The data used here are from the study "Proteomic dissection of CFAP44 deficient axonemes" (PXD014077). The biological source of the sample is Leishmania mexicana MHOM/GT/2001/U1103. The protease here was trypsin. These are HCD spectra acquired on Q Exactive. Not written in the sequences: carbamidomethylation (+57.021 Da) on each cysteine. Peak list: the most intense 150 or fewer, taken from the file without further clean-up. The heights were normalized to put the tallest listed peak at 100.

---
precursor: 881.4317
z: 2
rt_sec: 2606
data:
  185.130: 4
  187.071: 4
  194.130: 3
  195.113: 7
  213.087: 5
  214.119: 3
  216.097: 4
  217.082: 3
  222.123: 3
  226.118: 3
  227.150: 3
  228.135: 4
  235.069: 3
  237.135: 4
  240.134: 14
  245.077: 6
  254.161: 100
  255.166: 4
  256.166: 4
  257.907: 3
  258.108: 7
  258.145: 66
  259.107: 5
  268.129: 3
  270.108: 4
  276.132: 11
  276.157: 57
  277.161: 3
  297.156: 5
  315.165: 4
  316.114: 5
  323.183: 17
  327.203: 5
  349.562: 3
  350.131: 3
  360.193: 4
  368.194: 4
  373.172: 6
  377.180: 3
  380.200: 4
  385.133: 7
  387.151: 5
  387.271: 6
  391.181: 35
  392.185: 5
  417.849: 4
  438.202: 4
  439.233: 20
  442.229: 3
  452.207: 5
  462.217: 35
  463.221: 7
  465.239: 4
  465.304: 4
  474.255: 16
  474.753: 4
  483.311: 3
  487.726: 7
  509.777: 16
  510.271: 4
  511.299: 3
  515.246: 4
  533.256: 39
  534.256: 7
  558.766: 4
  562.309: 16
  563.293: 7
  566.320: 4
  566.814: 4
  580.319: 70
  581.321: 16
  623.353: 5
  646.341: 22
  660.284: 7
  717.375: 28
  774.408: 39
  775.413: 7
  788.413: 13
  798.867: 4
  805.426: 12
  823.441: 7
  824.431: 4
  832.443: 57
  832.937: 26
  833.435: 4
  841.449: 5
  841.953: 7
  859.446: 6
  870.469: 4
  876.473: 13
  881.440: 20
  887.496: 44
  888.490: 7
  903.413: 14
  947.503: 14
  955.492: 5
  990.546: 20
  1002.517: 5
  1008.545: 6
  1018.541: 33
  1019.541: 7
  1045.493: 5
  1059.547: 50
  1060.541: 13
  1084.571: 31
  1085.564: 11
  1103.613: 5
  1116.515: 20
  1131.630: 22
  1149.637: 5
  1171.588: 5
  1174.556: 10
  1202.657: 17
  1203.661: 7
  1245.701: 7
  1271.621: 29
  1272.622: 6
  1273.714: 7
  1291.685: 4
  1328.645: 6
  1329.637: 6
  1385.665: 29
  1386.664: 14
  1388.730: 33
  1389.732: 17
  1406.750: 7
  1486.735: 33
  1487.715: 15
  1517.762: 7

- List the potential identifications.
  FQTGGPDGDLGSNEVLR
Match confidence: 0.90

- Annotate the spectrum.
  m/z 387.271: y3 +VLR
m/z 717.375: y6 +SNE
m/z 774.408: y7 +G
m/z 887.496: y8 +L
m/z 1002.517: y9 +D
m/z 1059.547: y10 +G
m/z 1174.556: y11 +D
m/z 1271.621: y12 +P
m/z 1328.645: y13 +G
m/z 1385.665: y14 +G
m/z 1486.735: y15 +T
m/z 276.132: b2 +FQ
m/z 377.180: b3 +T
m/z 870.469: y8-NH3
m/z 259.107: b2-NH3
m/z 216.097: TGG internal
m/z 240.134: LGS-H2O internal
m/z 258.145: LGS internal
m/z 270.108: GPD internal
m/z 373.172: DLGS internal
m/z 385.133: PDGD internal
m/z 775.413: y7 M+1
m/z 1060.541: y10 M+1
m/z 1272.622: y12 M+1
m/z 1329.637: y13 M+1
m/z 1386.664: y14 M+1

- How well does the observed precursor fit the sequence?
  +9.0 ppm, based on a calculated m/z of 881.4237.